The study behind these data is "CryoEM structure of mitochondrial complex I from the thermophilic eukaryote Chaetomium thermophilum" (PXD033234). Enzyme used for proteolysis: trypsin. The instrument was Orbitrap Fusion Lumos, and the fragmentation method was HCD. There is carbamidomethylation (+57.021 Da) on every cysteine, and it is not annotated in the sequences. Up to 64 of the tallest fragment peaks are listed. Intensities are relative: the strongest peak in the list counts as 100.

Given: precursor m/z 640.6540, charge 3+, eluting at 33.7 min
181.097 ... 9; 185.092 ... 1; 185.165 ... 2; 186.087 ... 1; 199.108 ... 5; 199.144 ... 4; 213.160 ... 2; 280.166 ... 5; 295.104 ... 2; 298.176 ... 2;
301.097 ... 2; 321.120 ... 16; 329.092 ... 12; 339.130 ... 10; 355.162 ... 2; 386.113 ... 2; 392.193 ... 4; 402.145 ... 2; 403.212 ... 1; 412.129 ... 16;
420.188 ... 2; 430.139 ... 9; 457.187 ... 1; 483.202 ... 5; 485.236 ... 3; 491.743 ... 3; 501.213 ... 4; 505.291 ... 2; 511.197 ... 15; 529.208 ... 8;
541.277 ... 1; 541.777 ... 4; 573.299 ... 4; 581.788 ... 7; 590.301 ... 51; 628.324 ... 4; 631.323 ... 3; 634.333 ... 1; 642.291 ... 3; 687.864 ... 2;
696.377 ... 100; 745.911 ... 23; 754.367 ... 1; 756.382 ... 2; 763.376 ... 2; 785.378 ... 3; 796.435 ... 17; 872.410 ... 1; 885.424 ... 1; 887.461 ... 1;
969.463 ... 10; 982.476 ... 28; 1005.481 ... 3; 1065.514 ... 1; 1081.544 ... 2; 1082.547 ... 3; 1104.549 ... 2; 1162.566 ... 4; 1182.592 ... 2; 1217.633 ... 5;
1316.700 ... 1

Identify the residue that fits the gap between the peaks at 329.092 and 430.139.
The observed gap, 101.047, agrees with the residue mass of threonine (T), 101.048.

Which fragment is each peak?
505.291 = y4, 634.333 = y5, 763.376 = y6, 1082.547 = y8, 541.777 = y8++, 590.301 = y9++, 696.377 = y11++, 745.911 = y12++, 796.435 = y13++, 329.092 = b3, 430.139 = b4, 529.208 = b5, 642.291 = b6, 1065.514 = y8-NH3, 1162.566 = y9-NH3, 581.788 = y9-NH3++, 631.323 = y10-NH3++, 687.864 = y11-NH3++, 412.129 = b4-H2O, 511.197 = b5-H2O, 301.097 = a3, 402.145 = a4, 501.213 = a5, 185.165 = int(VI-CO), 213.160 = int(VI)

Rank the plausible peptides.
- (pyro)-QGCTVIVPYREEMAKR (confident, 99%)
Probable co-eluting peptide: VVLPSPDPETAR (2+), giving 199.144 = b2, 573.299 = y5, 785.378 = y7, 872.410 = y8, 969.463 = y9